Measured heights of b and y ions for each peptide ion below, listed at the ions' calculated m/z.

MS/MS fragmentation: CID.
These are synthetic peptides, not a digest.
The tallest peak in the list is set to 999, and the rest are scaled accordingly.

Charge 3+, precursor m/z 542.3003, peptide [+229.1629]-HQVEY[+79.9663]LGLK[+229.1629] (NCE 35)
483.718  999 (b5^2)
568.771  519 (b7^2)
376.276  420 (y1)
489.360  200 (y2)
625.313  130 (b8^2)
362.203  100 (b4^2)
659.465  90 (y4)
594.356  70 (b3)
516.272  50 (y6^2)
546.381  50 (y3)
495.288  30 (b2)
723.399  30 (b4)
902.495  30 (y5)
367.229  20 (b1)
966.428  20 (b5)
248.147  10 (b2^2)
297.682  10 (b3^2)
330.236  10 (y4^2)
565.807  10 (y7^2)
1136.534  10 (b7)

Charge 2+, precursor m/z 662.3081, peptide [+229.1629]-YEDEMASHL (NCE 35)
1055.455  999 (b7)
596.761  739 (b8^2)
968.423  569 (b6)
637.303  430 (b3)
766.346  260 (b4)
897.386  220 (b5)
269.161  210 (y2)
687.313  180 (y6)
356.193  120 (y3)
931.383  120 (y8)
558.270  110 (y5)
393.234  70 (b1)
427.230  50 (y4)
522.276  50 (b2)
802.340  40 (y7)

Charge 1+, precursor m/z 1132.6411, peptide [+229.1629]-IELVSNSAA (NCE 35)
684.449  999 (b4)
972.556  809 (b7)
1043.593  759 (b8)
585.381  659 (b3)
472.297  509 (b2)
885.524  470 (b6)
771.481  370 (b5)
343.254  60 (b1)
790.394  20 (y8)

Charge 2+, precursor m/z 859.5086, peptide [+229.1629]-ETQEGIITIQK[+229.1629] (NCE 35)
718.466  999 (y4)
1001.656  909 (y7)
887.467  669 (b6)
717.362  619 (b4)
831.550  619 (y5)
1000.551  559 (b7)
504.334  519 (y2)
774.383  470 (b5)
376.276  320 (y1)
617.418  320 (y3)
359.213  260 (b1)
588.319  260 (b3)
1130.698  250 (y8)
1101.599  240 (b8)
1359.804  240 (y10)
1342.742  200 (b10)
460.260  140 (b2)
1214.683  140 (b9)
1258.757  110 (y9)
944.634  100 (y6)
416.279  40 (y5^2)

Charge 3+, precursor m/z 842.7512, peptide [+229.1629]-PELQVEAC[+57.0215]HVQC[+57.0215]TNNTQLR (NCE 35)
1134.532  999 (y9)
1006.473  609 (y8)
1156.587  579 (b8)
697.408  539 (b4)
647.327  490 (b9^2)
1233.600  380 (y10)
925.519  370 (b6)
996.556  360 (b7)
760.890  310 (b11^2)
696.861  300 (b10^2)
796.477  210 (b5)
801.367  210 (y13^2)
1176.567  170 (b18^2)
745.395  140 (y6)
685.833  130 (y11^2)
1035.994  120 (y17^2)
846.443  110 (y7)
456.266  100 (b2)
569.350  90 (b3)
765.849  90 (y12^2)
1120.025  80 (b17^2)
1370.659  80 (y11)
631.352  70 (y5)
517.309  60 (y4)
1005.472  60 (b15^2)
1293.646  60 (b9)
948.451  50 (b14^2)
1055.996  50 (b16^2)
1100.515  50 (y18^2)
915.423  40 (y15^2)
1392.714  40 (b10)
416.262  30 (y3)
979.452  30 (y16^2)
1530.690  30 (y12)
288.203  20 (y2)
865.888  20 (y14^2)
891.429  20 (b13^2)
1601.727  20 (y13)
617.304  10 (y10^2)

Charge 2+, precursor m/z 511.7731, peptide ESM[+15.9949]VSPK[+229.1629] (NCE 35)
473.328  999 (y2)
560.361  480 (y3)
550.218  190 (b5)
463.186  130 (b4)
659.429  90 (y4)
403.736  70 (y5^2)
364.117  50 (b3)
376.276  40 (y1)
447.252  20 (y6^2)

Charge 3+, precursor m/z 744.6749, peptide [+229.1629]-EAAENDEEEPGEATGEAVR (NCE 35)
493.749  999 (y10^2)
1246.527  549 (b9)
986.490  410 (y10)
359.213  340 (b1)
703.373  200 (y7)
531.289  190 (y5)
988.442  160 (b7)
632.336  140 (y6)
1117.485  130 (b8)
630.330  120 (b4)
558.270  110 (y11^2)
801.848  110 (y15^2)
345.224  100 (y3)
859.399  100 (b6)
474.267  80 (y4)
501.287  80 (b3)
687.313  80 (y13^2)
430.250  70 (b2)
832.416  60 (y8)
622.791  50 (y12^2)
889.437  40 (y9)
1115.533  40 (y11)
274.187  30 (y2)
416.712  30 (y8^2)
445.222  30 (y9^2)
901.887  30 (y17^2)
352.190  10 (y7^2)
866.369  10 (y16^2)
937.406  10 (y18^2)
1244.575  10 (y12)

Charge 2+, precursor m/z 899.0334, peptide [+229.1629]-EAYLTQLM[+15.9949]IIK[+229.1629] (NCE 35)
376.276  999 (y1)
489.360  999 (y2)
593.313  999 (b3)
706.397  999 (b4)
1048.588  999 (b7)
430.250  666 (b2)
602.444  666 (y3)
807.445  666 (b5)
935.504  666 (b6)
1091.670  666 (y7)
1421.791  666 (b10)
359.213  333 (b1)
749.479  333 (y4)
862.563  333 (y5)
1195.623  333 (b8)
1204.754  333 (y8)
1308.707  333 (b9)

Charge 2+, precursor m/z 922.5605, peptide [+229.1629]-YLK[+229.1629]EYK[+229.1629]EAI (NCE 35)
821.495  999 (b7^2)
857.013  959 (b8^2)
756.973  539 (b6^2)
852.503  276 (y5)
992.618  263 (b4)
726.447  158 (y8^2)
863.576  158 (b3)
981.545  131 (y6)
1338.803  131 (y7)
689.440  105 (y4)
1155.681  105 (b5)
393.234  92 (b1)
669.905  92 (y7^2)
1451.887  92 (y8)
506.318  53 (b2)
332.182  26 (y3)
496.813  13 (b4^2)
578.344  13 (b5^2)

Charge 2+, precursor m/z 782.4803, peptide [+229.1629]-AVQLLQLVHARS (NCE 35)
729.959  999 (b11^2)
754.502  959 (b5)
1094.714  500 (b8)
1164.685  440 (y10)
923.542  430 (y8)
528.334  420 (b3)
882.561  420 (b6)
995.645  420 (b7)
641.418  400 (b4)
1036.626  350 (y9)
1263.753  340 (y11)
810.458  280 (y7)
400.276  270 (b2)
682.399  270 (y6)
301.207  240 (b1)
470.247  230 (y4)
616.390  200 (b9^2)
651.908  200 (b10^2)
569.315  170 (y5)
1231.772  70 (b9)
333.188  50 (y3)
1302.810  50 (b10)
632.380  30 (y11^2)
262.151  20 (y2)
582.846  20 (y10^2)
462.275  10 (y8^2)